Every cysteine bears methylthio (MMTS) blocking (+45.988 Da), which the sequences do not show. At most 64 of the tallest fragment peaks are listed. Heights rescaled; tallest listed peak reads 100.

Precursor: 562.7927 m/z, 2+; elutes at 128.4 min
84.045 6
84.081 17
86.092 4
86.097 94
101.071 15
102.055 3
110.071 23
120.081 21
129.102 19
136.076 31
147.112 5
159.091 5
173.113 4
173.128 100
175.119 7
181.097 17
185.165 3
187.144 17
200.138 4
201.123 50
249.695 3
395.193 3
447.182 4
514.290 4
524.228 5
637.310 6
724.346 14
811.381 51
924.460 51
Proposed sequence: TVISSLSLCR - 0.99
Modifications: only the fixed ones; Error: -1.9 ppm; Explained intensity: 64%; Cleavages seen: 6 of 9; Protein: Growth regulation protein (WHI2, P12611); Location: 283-292; Order not fixed by the main ion series: T1-V2, S7-C9
Ions assigned: 175.12: y1 | 524.23: y4 | 637.31: y5 | 724.35: y6 | 811.38: y7 | 924.46: y8 | 201.12: b2 | 173.13: a2 | 86.10: Imm-L/I

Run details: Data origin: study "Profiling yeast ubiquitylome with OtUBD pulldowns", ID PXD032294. The sample comes from Saccharomyces cerevisiae. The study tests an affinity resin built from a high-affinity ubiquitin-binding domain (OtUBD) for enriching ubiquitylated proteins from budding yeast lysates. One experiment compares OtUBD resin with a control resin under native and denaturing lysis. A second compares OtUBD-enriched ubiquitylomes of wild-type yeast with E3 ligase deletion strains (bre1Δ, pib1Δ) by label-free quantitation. Yeast grown in YPD to mid-log phase and lysed by cryogrinding with NEM. Lysate was native or urea-denatured, then pulled down with OtUBD or control resin and eluted with glycine pH 2.5. Proteins were MMTS-alkylated, trypsin-digested and analysed by LC-MS/MS on a Q Exactive. The enzyme used for digestion was trypsin. The instrument used was Q Exactive.